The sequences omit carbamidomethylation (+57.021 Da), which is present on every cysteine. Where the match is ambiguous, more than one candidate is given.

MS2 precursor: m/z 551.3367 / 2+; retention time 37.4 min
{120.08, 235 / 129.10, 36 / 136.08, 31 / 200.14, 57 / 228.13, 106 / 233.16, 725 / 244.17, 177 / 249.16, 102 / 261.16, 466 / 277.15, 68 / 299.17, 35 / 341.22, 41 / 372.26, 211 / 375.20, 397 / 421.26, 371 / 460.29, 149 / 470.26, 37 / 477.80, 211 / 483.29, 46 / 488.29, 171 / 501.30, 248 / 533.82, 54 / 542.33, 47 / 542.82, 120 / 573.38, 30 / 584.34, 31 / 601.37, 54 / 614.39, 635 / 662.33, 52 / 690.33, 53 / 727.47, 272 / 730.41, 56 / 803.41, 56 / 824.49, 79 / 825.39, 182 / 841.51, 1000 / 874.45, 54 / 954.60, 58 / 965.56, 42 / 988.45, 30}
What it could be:
* FLNILEKPK	confident, 99%
Modifications: none; Molecular formula: C53H88N12O13; Bond coverage: 7 of 8; Observed mass: 1100.659 Da
Annotated peaks: 120.08 [immonium F]; 129.10 [y1-H2O]; 200.14 [internal LN-CO]; 228.13 [internal LN]; 233.16 [a2]; 244.17 [y2]; 261.16 [b2]; 341.22 [internal LNI]; 372.26 [y3]; 375.20 [b3]; 421.26 [y7++]; 460.29 [a4]; 470.26 [internal NILE]; 477.80 [y8++]; 483.29 [y4-H2O]; 488.29 [b4]; 501.30 [y4]; 542.33 [parent-H2O++]; 542.82 [parent-NH3++]; 573.38 [a5]; 584.34 [b5-NH3]; 601.37 [b5]; 614.39 [y5]; 727.47 [y6]; 730.41 [b6]; 824.49 [y7-NH3]; 841.51 [y7]; 954.60 [y8]

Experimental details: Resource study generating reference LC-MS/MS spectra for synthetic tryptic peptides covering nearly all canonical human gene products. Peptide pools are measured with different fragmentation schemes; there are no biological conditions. Sample details: run type: standard. How were the ions fragmented? By HCD. The sample consists of synthetic peptides.